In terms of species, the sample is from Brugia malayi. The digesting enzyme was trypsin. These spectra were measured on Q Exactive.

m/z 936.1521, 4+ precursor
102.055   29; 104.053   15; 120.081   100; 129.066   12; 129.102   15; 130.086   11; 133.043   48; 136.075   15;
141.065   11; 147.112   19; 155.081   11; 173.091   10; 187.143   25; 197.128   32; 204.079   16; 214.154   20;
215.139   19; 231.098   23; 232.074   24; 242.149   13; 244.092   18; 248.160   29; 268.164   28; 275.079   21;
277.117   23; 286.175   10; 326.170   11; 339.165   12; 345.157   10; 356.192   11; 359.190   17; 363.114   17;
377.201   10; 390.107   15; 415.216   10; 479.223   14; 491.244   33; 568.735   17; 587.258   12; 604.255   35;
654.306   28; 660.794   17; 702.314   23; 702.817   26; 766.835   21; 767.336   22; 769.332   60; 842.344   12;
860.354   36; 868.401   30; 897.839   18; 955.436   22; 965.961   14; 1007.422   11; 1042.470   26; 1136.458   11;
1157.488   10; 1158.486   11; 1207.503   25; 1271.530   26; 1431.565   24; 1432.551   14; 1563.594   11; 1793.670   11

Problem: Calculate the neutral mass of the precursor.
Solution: 3740.579 Da = 4 × (m/z − 1.00728).

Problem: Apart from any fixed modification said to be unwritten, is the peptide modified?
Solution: The answer is yes: carbamidomethylation on C4, carbamidomethylation on C19 and carbamidomethylation on C22.

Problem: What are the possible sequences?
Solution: QINC(cam)ASGEFEALTELATIC(cam)AMC(cam)NDSSVDYNETK
Match probability: 0.99

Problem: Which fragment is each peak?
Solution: E immonium = 102.055 | M immonium = 104.053 | F immonium = 120.081 | y1-H2O+ = 129.102 | y1-NH3+ = 130.086 | C(cam) immonium = 133.043 | Y immonium = 136.075 | y1+ = 147.112 | int(AT-H2O) = 155.081 | int(AT) = 173.091 | int(LT-CO) = 187.143 | int(LT-H2O) = 197.128 | int(C(cam)A-CO) = 204.079 | a2+ = 214.154 | int(LT) = 215.139 | int(TE) = 231.098 | int(C(cam)A) = 232.074 | b2+ = 242.149 | int(NE) = 244.092 | y2+ = 248.160 | int(ALT-H2O) = 268.164 | int(NC(cam)) = 275.079 | int(EF) = 277.117 | int(ALT) = 286.175 | b3-NH3+ = 339.165 | int(IC(cam)A) = 345.157 | b3+ = 356.192 | y3-H2O+ = 359.190 | int(C(cam)AM) = 363.114 | y3+ = 377.201 | int(C(cam)ND) = 390.107 | int(EALT) = 415.216 | y4+ = 491.244 | b5+ = 587.258 | y5+ = 654.306 | y6+ = 769.332 | b8-H2O+ = 842.344 | b8+ = 860.354 | y7+ = 868.401 | y8+ = 955.436 | b9+ = 1007.422 | y9+ = 1042.470 | b10+ = 1136.458 | y10+ = 1157.488 | y10+ isotope = 1158.486 | b11+ = 1207.503 | y11+ = 1271.530 | y12+ = 1431.565 | y15+ = 1793.670

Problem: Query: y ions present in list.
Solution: y1, y2, y3, y4, y5, y6, y7, y8, y9, y10, y11, y12 and y15.

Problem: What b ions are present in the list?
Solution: b2, b3, b5, b8, b9, b10 and b11.

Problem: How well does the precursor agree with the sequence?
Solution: Error -4.2 ppm vs. calculated m/z 936.1560.

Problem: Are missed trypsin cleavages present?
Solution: No site was missed.